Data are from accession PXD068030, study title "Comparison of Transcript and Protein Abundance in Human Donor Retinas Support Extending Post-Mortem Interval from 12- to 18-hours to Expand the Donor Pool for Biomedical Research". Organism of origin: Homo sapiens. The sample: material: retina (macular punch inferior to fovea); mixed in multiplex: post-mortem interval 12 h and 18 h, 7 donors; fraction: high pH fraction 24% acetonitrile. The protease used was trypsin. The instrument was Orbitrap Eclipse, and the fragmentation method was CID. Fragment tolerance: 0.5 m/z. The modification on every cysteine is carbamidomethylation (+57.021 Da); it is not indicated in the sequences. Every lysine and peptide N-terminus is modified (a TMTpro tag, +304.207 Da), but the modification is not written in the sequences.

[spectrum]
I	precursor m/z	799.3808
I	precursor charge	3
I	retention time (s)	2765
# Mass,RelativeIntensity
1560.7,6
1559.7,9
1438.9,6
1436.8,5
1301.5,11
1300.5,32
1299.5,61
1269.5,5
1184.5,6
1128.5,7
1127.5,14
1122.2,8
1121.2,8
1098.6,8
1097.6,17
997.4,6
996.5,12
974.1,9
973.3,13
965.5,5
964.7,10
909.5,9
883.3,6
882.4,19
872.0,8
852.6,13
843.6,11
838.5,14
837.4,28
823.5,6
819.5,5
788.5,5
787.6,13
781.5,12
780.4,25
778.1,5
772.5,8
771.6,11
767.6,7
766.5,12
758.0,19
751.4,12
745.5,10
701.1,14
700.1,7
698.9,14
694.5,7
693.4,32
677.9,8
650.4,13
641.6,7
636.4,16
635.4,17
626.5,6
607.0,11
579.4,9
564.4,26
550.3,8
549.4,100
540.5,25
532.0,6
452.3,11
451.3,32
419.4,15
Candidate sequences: {"M(+15.99)GGGGAMNMGDPYGSGGQK": 0.85, "MGGGGAM(+15.99)NMGDPYGSGGQK": 0.15}
Localization is not certain.
Elemental formula: C86[13C]14H160N24[15N]4O33S3
Mass error: -0.4 ppm
Explained intensity: 79%
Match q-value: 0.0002
From protein: Splicing factor, proline- and glutamine-rich (SFPQ, P23246)
Residues: 612-630
Species: Homo sapiens
Observed mass: 2395.121 Da
Order not fixed by the main ion series: M1-A6
Ions assigned (first sequence):
451.3  y1+
579.4  y2+
636.4  y3+
693.4  y4+
780.4  y5+
837.4  y6+
419.4  y6++
1097.6  y8+
549.4  y8++
607.0  y9++
1269.5  y10+
635.4  y10++
701.1  y11++
758.0  y12++
823.5  y13++
751.4  b6+
882.4  b7+
996.5  b8+
1127.5  b9+
564.4  b9++
1184.5  b10+
1299.5  b11+
650.4  b11++
698.9  b12++
1559.7  b13+
852.6  b15++
909.5  b17++
819.5  y6-H2O+
626.5  y10-H2O++
771.6  b13-H2O++
843.6  b15-H2O++
872.0  b16-H2O++
973.3  y18++ or b18++
694.5  y4+ iso1
781.5  y5+ iso1
838.5  y6+ iso1
883.3  b7+ iso1
997.4  b8+ iso1
1098.6  y8+ iso1
1128.5  b9+ iso1
1300.5  b11+ iso1
1560.7  b13+ iso1